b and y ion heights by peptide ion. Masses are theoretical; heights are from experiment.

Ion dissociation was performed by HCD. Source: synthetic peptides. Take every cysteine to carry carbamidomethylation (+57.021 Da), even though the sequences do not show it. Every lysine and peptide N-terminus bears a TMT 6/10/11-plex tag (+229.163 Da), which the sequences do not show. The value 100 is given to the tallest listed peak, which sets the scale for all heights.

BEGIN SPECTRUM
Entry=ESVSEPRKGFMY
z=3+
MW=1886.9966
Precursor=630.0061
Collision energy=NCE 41
Ion m/z,Height (%),Annotation
182.081,6.0,y1
313.122,4.0,y2
359.213,27.0,b1
446.245,33.0,b2
507.775,5.0,b7++
545.313,35.0,b3
564.315,100.0,y7++
632.345,49.0,b4
672.353,4.0,y9++
721.887,3.0,y10++
761.388,63.0,b5
765.403,16.0,y11++
858.441,6.0,b6
874.469,9.0,y5
1014.542,6.0,b7
1127.623,8.0,y7
END SPECTRUM

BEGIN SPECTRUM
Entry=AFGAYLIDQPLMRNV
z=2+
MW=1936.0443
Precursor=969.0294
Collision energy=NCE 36
Ion m/z,Height (%),Annotation
232.129,1.2,y2
301.207,51.8,b1
388.230,4.7,y3
448.276,22.4,b2
505.297,20.0,b3
519.271,4.7,y4
576.334,35.3,b4
632.355,1.2,y5
729.408,17.7,y6
739.398,42.4,b5
852.482,40.0,b6
853.469,15.3,b13++
857.466,100.0,y7
910.490,4.7,b14++
965.566,15.3,b7
972.493,10.6,y8
1080.593,48.2,b8
1085.577,8.2,y9
1198.661,9.4,y10
1208.651,11.8,b9
1361.725,7.1,y11
1418.788,1.2,b11
1432.762,2.4,y12
1489.783,8.2,y13
1636.852,8.2,y14
END SPECTRUM

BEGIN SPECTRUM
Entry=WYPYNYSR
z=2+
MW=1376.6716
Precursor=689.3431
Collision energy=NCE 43
Ion m/z,Height (%),Annotation
175.119,67.0,y1
262.151,12.0,y2
416.250,87.0,b1
425.214,10.0,y3
539.257,10.0,y4
579.313,100.0,b2
702.321,5.0,y5
799.373,36.0,y6
839.429,13.0,b4
953.472,9.0,b5
962.437,14.0,y7
END SPECTRUM

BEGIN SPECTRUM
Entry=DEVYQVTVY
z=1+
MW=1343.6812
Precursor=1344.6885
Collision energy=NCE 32
Ion m/z,Height (%),Annotation
345.197,9.0,b1
474.240,38.0,b2
573.308,44.0,b3
736.371,46.0,b4
864.430,100.0,b5
963.498,50.0,b6
1064.546,30.0,b7
1163.615,8.0,b8
END SPECTRUM

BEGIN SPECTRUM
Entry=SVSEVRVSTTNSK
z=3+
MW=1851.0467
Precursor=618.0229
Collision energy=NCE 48
Ion m/z,Height (%),Annotation
317.202,49.0,b1
376.276,59.0,y1
416.271,47.0,b2
444.261,9.0,b6++
463.308,25.0,y2
503.303,42.0,b3
577.351,28.0,y3
610.862,10.0,y9++
632.345,100.0,b4
678.398,13.0,y4
731.414,31.0,b5
779.446,7.0,y5
866.478,17.0,y6
END SPECTRUM

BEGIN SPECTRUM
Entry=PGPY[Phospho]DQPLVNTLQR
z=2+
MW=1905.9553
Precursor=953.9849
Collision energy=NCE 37
Ion m/z,Height (%),Annotation
175.119,86.0,y1
303.178,18.0,y2
327.223,6.0,b1
384.244,100.0,b2
416.262,18.0,y3
481.297,4.0,b3
517.309,20.0,y4
631.352,28.0,y5
724.327,7.0,b4
730.421,16.0,y6
839.354,67.0,b5
843.505,5.0,y7
940.557,38.0,y8
967.412,51.0,b6
1064.465,5.0,b7
1068.616,78.0,y9
1177.549,14.0,b8
1183.643,5.0,y10
1276.618,8.0,b9
1390.661,4.0,b10
1523.725,7.0,y12
1732.851,7.0,b13
END SPECTRUM

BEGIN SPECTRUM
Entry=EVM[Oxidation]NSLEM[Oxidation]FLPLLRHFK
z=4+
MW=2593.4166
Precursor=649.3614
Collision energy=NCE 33
Ion m/z,Height (%),Annotation
330.705,1.0,y3++
359.213,6.0,b1
376.276,10.0,y1
380.580,4.0,y7+++
408.756,2.0,y4++
458.281,22.0,b2
465.298,3.0,y5++
521.840,4.0,y6++
523.344,5.0,y2
570.366,100.0,y7++
605.317,25.0,b3
626.908,28.0,y8++
660.403,7.0,y3
691.367,1.0,b15+++
700.442,37.0,y9++
719.360,13.0,b4
773.960,16.0,y10++
816.504,1.0,y4
838.481,20.0,y11++
895.023,5.0,y12++
919.476,9.0,b6
938.539,1.0,y13++
1042.672,1.0,y6
1048.518,6.0,b7
1139.725,7.0,y7
1195.554,2.0,b8
END SPECTRUM

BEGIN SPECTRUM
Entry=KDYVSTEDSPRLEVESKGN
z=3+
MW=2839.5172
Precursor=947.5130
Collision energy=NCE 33
Ion m/z,Height (%),Annotation
133.061,2.2,y1
351.731,3.3,b2++
547.340,2.2,y3
587.428,7.6,b1
634.372,8.7,y4
641.358,2.2,b7++
679.385,7.6,y10++
698.872,8.7,b8++
702.455,20.7,b2
722.901,100.0,y11++
742.388,4.3,b9++
763.415,5.4,y5
780.415,15.2,y12++
862.483,7.6,y6
865.518,3.3,b3
868.965,6.5,b11++
925.507,2.2,b12++
938.976,17.4,y15++
964.587,4.3,b4
988.510,2.2,y16++
990.028,7.6,b13++
991.526,3.3,y7
1070.042,16.3,y17++
1104.083,6.5,b15++
1104.610,8.7,y8
1127.555,6.5,y18++
1281.709,5.4,b7
1396.736,31.5,b8
1444.796,2.2,y11
END SPECTRUM

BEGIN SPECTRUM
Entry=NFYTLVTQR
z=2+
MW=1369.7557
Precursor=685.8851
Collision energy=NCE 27
Ion m/z,Height (%),Annotation
175.119,100.0,y1
303.178,10.0,y2
344.213,76.0,b1
404.225,19.0,y3
491.282,42.0,b2
503.294,11.0,y4
616.378,13.0,y5
654.345,29.0,b3
717.425,23.0,y6
755.393,33.0,b4
868.477,44.0,b5
880.489,28.0,y7
967.545,56.0,b6
1027.557,24.0,y8
1068.593,16.0,b7
1196.651,12.0,b8
END SPECTRUM

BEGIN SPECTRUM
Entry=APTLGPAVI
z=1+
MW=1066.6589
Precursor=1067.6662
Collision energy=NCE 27
Ion m/z,Height (%),Annotation
231.170,1.0,y2
301.207,47.0,b1
398.260,4.0,b2
399.260,11.0,y4
456.282,8.0,y5
499.308,32.0,b3
569.366,8.0,y6
612.392,99.0,b4
669.413,82.0,b5
670.413,2.0,y7
766.466,2.0,b6
767.466,100.0,y8
837.503,34.0,b7
936.572,89.0,b8
END SPECTRUM

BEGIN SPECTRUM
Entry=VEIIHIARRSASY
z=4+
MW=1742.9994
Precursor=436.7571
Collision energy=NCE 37
Ion m/z,Height (%),Annotation
182.081,7.0,y1
269.113,3.0,y2
329.239,27.0,b1
354.193,12.0,y9+++
405.714,3.0,y7++
411.258,2.0,b5++
458.281,100.0,b2
462.257,26.0,y8++
468.959,13.0,b10+++
530.786,85.0,y9++
571.365,47.0,b3
583.283,7.0,y5
587.328,33.0,y10++
643.870,5.0,y11++
684.449,9.0,b4
702.935,15.0,b10++
END SPECTRUM

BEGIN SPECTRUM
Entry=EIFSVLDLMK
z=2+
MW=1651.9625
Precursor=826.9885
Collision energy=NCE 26
Ion m/z,Height (%),Annotation
359.213,38.0,b1
376.276,46.0,y1
472.297,46.0,b2
507.316,22.0,y2
619.365,32.0,b3
620.400,100.0,y3
706.397,17.0,b4
735.427,28.0,y4
805.466,34.0,b5
848.511,38.0,y5
918.550,21.0,b6
947.580,12.0,y6
1033.577,76.0,b7
1034.612,66.0,y7
1146.661,17.0,b8
1181.680,34.0,y8
1277.701,15.0,b9
1294.764,19.0,y9
END SPECTRUM

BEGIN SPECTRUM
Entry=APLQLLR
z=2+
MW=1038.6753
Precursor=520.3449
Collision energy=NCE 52
Ion m/z,Height (%),Annotation
175.119,79.0,y1
288.203,9.0,y2
301.207,100.0,b1
398.260,17.0,b2
401.287,5.0,y3
529.346,4.0,y4
639.403,19.0,b4
642.430,3.0,y5
739.482,7.0,y6
752.487,1.0,b5
END SPECTRUM

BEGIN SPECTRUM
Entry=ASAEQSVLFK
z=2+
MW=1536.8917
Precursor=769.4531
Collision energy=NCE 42
Ion m/z,Height (%),Annotation
301.207,83.0,b1
376.276,100.0,y1
388.239,76.0,b2
459.276,56.0,b3
523.344,86.0,y2
588.319,85.0,b4
636.428,60.0,y3
716.378,61.0,b5
735.497,13.0,y4
803.410,86.0,b6
822.529,19.0,y5
902.478,38.0,b7
950.587,6.0,y6
1015.562,21.0,b8
1079.630,3.0,y7
1150.667,4.0,y8
1162.631,3.0,b9
1237.699,4.0,y9
END SPECTRUM